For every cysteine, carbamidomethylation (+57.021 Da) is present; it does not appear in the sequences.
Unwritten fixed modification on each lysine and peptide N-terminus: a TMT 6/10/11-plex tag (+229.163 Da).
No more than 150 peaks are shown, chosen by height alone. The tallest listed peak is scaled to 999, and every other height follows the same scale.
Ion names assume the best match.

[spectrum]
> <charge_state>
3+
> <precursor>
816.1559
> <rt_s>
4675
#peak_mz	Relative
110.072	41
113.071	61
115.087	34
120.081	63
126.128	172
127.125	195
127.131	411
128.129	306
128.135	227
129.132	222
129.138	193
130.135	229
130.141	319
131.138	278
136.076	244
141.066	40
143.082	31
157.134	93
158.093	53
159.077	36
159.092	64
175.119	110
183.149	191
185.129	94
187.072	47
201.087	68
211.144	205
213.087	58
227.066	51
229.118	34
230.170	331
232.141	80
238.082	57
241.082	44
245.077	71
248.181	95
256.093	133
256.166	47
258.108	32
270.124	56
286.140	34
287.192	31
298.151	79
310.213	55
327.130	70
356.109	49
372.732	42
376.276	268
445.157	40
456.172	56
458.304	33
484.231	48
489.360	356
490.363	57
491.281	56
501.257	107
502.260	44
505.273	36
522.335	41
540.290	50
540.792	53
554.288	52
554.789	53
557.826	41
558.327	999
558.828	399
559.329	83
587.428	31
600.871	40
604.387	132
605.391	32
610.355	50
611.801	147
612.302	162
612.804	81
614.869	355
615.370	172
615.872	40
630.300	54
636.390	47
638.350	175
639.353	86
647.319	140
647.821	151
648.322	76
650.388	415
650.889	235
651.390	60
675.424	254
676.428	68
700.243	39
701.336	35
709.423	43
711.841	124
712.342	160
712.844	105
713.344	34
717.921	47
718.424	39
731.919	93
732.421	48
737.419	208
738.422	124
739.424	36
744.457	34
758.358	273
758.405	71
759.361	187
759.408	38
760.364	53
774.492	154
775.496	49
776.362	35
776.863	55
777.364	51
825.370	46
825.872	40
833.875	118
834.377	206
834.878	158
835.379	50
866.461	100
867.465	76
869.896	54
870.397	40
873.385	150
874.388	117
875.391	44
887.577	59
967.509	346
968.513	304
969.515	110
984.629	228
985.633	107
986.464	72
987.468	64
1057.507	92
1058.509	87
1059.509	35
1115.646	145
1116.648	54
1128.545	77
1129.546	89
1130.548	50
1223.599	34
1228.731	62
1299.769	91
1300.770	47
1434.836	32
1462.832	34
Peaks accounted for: 126.128 reporter ion; 127.125 reporter ion; 127.131 reporter ion; 128.129 reporter ion; 128.135 reporter ion; 129.132 reporter ion; 129.138 reporter ion; 130.135 reporter ion; 130.141 reporter ion; 131.138 reporter ion; 136.076 immonium Y; 230.170 tag ion; 286.140 LGD internal; 310.213 PLV internal; 376.276 y1; 489.360 y2; 490.363 y2 M+1; 558.327 b7++; 558.828 b7++ M+1; 559.329 b7++ M+2; 587.428 b1; 604.387 y3; 605.391 y3 M+1; 614.869 b8++; 615.370 b8++ M+1; 615.872 b8++ M+2; 650.388 b9++; 650.889 b9++ M+1; 651.390 b9++ M+2; 675.424 y4; 676.428 y4 M+1; 731.919 b10++; 732.421 b10++ M+1; 774.492 y5; 775.496 y5 M+1; 887.577 y6; 984.629 y7; 985.633 y7 M+1; 1115.646 b7; 1116.648 b7 M+1; 1228.731 b8; 1299.769 b9; 1300.770 b9 M+1; 1434.836 a10; 1462.832 b10
First choice: KEGGLGDLAYPLVADLK
Reliability: almost certain
Chemical formula: C104[13C]12H191N22[15N]3O31
Error: +0.3 ppm
Bond coverage: 11 of 16
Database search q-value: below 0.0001
Neutral mass: 2445.446 Da
Order not shown by the fragments: E2-D7

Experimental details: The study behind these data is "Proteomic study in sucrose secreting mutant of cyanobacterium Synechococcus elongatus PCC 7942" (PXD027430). Biological source: Synechococcus elongatus PCC 7942 = FACHB-805. Experimental condition: strain: PCC 7942. Proteolytic enzyme: trypsin. MS instrument: Q Exactive HF.